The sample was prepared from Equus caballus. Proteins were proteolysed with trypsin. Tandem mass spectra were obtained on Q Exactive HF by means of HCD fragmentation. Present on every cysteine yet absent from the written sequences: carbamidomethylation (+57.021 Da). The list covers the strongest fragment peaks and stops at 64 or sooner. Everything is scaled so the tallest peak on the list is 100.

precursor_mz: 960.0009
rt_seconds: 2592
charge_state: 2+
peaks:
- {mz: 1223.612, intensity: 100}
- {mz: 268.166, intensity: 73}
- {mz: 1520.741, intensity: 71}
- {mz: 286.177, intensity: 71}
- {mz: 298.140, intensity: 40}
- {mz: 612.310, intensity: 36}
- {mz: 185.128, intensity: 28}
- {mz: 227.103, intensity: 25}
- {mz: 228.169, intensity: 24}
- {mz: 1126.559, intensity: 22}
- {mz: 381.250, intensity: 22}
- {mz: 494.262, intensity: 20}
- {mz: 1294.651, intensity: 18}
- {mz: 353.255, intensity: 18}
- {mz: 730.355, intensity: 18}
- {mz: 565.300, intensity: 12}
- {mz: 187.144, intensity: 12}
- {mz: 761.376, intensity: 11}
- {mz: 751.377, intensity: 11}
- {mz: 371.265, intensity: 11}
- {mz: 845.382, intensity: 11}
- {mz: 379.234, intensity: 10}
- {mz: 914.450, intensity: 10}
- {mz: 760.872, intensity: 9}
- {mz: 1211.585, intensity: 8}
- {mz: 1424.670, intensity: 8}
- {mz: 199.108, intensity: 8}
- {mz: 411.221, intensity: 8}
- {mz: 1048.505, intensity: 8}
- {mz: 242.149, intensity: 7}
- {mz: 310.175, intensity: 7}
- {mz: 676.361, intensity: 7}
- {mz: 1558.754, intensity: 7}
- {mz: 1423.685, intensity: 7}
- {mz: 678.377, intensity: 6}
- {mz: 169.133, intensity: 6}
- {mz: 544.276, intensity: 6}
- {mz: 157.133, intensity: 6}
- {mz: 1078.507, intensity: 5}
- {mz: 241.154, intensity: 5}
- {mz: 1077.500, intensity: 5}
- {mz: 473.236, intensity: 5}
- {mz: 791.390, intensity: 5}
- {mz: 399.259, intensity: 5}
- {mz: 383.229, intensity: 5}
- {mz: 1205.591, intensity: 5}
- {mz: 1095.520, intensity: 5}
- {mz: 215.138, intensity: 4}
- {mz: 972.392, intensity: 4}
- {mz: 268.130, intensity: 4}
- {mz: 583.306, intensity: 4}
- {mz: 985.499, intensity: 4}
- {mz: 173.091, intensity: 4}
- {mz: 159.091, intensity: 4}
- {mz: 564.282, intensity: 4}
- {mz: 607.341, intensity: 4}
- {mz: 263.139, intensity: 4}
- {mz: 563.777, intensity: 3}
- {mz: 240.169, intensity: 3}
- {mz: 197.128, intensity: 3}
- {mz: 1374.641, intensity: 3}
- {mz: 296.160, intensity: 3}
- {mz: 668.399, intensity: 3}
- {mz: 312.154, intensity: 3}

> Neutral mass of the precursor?
Applying (m/z − 1.00728) × 2 yields 1917.987 Da.

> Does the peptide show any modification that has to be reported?
No, none.

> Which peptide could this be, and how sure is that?
LATLPEAPPAIDWAYYK 0.99

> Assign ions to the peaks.
- a2, 157.13
- Imm-W, 159.09
- internal AT, 173.09
- b2, 185.13
- internal TL-CO, 187.14
- internal TL-H2O, 197.13
- internal PE-CO, 199.11
- internal TL, 215.14
- internal PE, 227.10
- b3-H2O, 268.17
- b3, 286.18
- internal PEA, 298.14
- y2, 310.18
- a4, 371.27
- internal PPAI, 379.23
- b4-H2O, 381.25
- internal ATLP, 383.23
- b4, 399.26
- internal LPEA, 411.22
- y3, 473.24
- internal PPAID, 494.26
- y4, 544.28
- y9++, 563.78
- y9++ 13C, 564.28
- b6-H2O, 607.34
- y10++, 612.31
- b7-H2O, 678.38
- y5, 730.36
- y13++, 760.87
- y13++ 13C, 761.38
- y6, 845.38
- y9, 1126.56
- y10-H2O, 1205.59
- y10, 1223.61
- y11, 1294.65
- y12, 1423.69
- y13, 1520.74

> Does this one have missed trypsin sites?
None present.

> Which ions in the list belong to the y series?
y2, y3, y4, y5, y6, y9, y10, y11, y12 and y13.

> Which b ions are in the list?
b2, b3 and b4.

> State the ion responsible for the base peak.
m/z 1223.612: y10, the last 10 residues (PPAIDWAYYK), charge 1+.